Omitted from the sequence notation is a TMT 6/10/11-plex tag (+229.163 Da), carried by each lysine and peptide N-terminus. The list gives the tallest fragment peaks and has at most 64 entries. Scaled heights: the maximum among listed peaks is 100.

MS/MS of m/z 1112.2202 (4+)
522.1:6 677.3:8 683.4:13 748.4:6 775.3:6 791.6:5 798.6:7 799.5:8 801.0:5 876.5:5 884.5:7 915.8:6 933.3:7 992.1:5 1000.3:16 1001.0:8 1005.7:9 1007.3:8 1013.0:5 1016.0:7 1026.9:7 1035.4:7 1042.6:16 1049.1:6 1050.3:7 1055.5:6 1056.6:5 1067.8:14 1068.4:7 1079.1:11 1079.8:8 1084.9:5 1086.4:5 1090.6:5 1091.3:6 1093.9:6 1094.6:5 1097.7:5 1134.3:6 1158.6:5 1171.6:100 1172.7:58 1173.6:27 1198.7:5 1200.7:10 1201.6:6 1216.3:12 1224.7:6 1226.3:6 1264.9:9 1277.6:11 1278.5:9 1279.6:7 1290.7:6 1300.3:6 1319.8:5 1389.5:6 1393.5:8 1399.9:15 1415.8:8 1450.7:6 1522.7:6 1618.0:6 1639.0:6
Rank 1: LGLGIDEDEPM[Oxidation]TTDDAQSAGDAPS[Phospho]LVEDTEDASHM[Oxidation]EEVD - moderate, 70% / LGLGIDEDEPM[Oxidation]TTDDAQS[Phospho]AGDAPSLVEDTEDASHM[Oxidation]EEVD - very weak, 5% / anything else - very weak, 25%
Matched peaks for the first candidate:
- 1171.6: b9
- 1172.7: b9 isotope
- 1042.6: b8
- 1000.3: y17(2+)
- 1067.8: b18(2+)
- 683.4: b5
- 1200.7: y22(2+)
- 1264.9: y23(2+)
- 1278.5: y11
- 1393.5: y12
- 1415.8: b11
- 1279.6: y11 isotope
- 798.6: b6
- 1035.4: y18(2+)
- 933.3: y8
- 775.3: y6
- 1224.7: b22(2+)

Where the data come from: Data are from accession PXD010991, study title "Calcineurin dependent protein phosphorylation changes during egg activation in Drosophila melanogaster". The sample originates from Drosophila melanogaster. Conditions of this sample: material: mature oocytes and activated unfertilized eggs (mixed in TMT set); extract: global proteome (high-pH reversed-phase fractions combined); mixed conditions: control and calcineurin-perturbed germline, oocyte and activated egg. The peptides come from proteins digested with trypsin. Acquisition was done on Orbitrap Fusion. The fragment scans are low resolution (about ±0.5 m/z).